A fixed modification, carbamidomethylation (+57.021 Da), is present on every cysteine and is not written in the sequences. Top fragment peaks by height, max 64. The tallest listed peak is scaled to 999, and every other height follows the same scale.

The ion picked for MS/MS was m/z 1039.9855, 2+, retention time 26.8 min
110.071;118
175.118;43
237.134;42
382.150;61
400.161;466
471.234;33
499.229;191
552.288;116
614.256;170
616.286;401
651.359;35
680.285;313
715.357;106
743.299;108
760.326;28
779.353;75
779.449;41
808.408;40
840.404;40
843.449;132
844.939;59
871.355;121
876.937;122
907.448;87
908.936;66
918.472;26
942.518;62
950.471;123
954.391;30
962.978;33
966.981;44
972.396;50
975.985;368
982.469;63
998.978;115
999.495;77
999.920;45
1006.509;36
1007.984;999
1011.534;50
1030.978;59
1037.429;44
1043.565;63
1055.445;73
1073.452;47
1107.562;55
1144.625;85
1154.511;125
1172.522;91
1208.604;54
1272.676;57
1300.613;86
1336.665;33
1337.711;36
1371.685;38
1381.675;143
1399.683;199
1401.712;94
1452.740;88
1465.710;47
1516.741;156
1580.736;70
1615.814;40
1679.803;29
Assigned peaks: 110.071 imm(H), 175.118 y1, 237.134 int HV, 382.150 b3-18, 400.161 b3, 471.234 a4, 499.229 b4, 614.256 b5, 616.286 y5-64, 680.285 y5, 715.357 y6-64, 743.299 b6, 779.353 y6, 808.408 y14-64^2+, 840.404 y14^2+, 843.449 y7-64, 871.355 b7, 876.937 y15-64^2+, 907.448 y7, 908.936 y15^2+, 942.518 y8-64, 950.471 y16-64^2+, 954.391 b8-18, 972.396 b8, 982.469 y16^2+, 1006.509 y8, 1007.984 p-64^2+, 1030.978 p-18^2+, 1043.565 y9-64, 1055.445 b9-18, 1073.452 b9, 1107.562 y9, 1154.511 b10-18, 1172.522 b10, 1208.604 y10, 1272.676 y11-64, 1300.613 b11, 1336.665 y11, 1371.685 a12, 1381.675 b12-18, 1399.683 b12, 1401.712 y12-64, 1465.710 y12, 1516.741 y13-64, 1580.736 y13, 1615.814 y14-64, 1679.803 y14
Proposed peptide: DFHVDEQTTVKVPM(ox)M(ox)NR
ID confidence: 99%
Modifications: oxidation on M14 and oxidation on M15 | Theoretical neutral mass: 2077.9561 Da | Mass error: +0.2 ppm | Intensity explained: 81% | Cleavages seen: 13 of 16 | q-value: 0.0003 | Residues the ladder does not order: P13-N16

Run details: The study's record names Homo sapiens and Mycobacterium tuberculosis H37Rv. EBC lyophilised; 35 µg protein in 5% SDS, TCEP/chloroacetamide, S-Trap trypsin digestion; nanoLC C18 50 cm, 60 min gradient, Q Exactive HF-X DDA top12 HCD; Mascot search against human and M. tuberculosis H37Rv. Sample conditions: material: exhaled breath condensate; extract: total protein, trypsin digest. Proteins were proteolysed with trypsin. The spectra were recorded on Q Exactive HF-X.